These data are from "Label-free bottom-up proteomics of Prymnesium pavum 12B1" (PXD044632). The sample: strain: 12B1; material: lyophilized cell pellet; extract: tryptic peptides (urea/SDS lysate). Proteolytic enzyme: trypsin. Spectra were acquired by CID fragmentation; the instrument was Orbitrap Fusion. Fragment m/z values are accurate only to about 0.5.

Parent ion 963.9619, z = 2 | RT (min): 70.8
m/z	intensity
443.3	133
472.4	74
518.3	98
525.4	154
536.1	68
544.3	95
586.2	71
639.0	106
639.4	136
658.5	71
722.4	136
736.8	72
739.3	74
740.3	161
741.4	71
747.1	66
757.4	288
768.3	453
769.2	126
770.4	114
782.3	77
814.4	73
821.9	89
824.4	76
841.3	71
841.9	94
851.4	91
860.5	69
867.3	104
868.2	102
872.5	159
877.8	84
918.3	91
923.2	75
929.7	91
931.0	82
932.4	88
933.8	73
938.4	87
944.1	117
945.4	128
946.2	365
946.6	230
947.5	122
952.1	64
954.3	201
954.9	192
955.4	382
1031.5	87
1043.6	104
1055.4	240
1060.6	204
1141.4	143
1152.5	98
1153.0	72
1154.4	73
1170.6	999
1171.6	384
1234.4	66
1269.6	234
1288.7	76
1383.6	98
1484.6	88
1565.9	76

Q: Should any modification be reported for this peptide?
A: Nope.

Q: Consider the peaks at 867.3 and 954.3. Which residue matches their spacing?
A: A difference of 87.0 is observed; it matches serine (S), residue mass 87.0.

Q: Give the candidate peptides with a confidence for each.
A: LITDTNVDTSVENYQSK
Conf.: 0.99

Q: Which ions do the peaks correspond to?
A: y10 (1170.6) | y6 (768.3) | y10 isotope (1171.6) | b7 (757.4) | y9 (1055.4) | y11 (1269.6) | b10 (1060.6) | y8 (954.3) | prec-H2O++ (954.9) | b7-NH3 (740.3) | b8 (872.5) | y4 (525.4) | y5 (639.4) | b4 (443.3) | y6 isotope (769.2) | y7 (867.3) | b10-NH3 (1043.6) | y10-H2O (1152.5) | y12 (1383.6) | b5 (544.3) | y13 (1484.6) | b14 (1565.9) | b12 (1288.7) | b7-H2O (739.3) | b7-NH3 isotope (741.4) | b6 (658.5)

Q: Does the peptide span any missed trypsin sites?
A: No, none.

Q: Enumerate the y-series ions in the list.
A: y4, y5, y6, y7, y8, y9, y10, y11, y12 and y13.

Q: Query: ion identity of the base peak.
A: Peak m/z 1170.6 -> y10: the last 10 residues (DTSVENYQSK), charge 1+.